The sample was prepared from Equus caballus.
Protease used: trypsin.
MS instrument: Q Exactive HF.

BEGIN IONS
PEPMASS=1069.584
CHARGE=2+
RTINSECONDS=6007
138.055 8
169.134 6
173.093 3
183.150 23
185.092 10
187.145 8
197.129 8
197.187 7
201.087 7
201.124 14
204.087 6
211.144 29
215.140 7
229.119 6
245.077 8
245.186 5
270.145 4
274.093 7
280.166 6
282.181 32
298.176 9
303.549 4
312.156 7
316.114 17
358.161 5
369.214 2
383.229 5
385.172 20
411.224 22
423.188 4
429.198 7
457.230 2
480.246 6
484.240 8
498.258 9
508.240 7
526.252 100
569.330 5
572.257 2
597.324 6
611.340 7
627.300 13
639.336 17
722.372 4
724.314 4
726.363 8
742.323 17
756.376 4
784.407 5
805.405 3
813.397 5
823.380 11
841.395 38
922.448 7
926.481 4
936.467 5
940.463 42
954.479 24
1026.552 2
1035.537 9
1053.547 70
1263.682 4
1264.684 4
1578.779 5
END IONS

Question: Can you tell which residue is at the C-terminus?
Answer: Leucine or isoleucine, written L/I.

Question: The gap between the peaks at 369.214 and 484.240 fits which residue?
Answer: Gap of 115.026 observed, consistent with residue mass 115.027 for aspartate (D).

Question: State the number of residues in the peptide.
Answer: 20 amino acid residues.

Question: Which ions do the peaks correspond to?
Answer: 169.134 (a2), 197.129 (b2), 245.186 (y2), 270.145 (internal PTA), 280.166 (b3-H2O), 282.181 (internal PLA), 298.176 (b3), 316.114 (internal AED), 358.161 (internal DLE), 369.214 (b4), 385.172 (internal PTAD), 411.224 (internal PLAE), 429.198 (internal ADLE), 457.230 (internal LEDV), 484.240 (b5), 498.258 (internal PTADL), 526.252 (internal PLAED), 569.330 (a6), 597.324 (b6), 627.300 (internal PTADLE), 639.336 (internal PLAEDI), 726.363 (b7), 813.397 (a8), 823.380 (b8-H2O), 841.395 (b8), 922.448 (b9-H2O), 940.463 (b9), 1035.537 (b10-H2O), 1053.547 (b10), 1263.682 (b12), 1264.684 (b12 iso1), 1578.779 (b15)

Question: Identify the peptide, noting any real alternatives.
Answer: VPTADLEDVLPLAEDITTIL (high, 99%)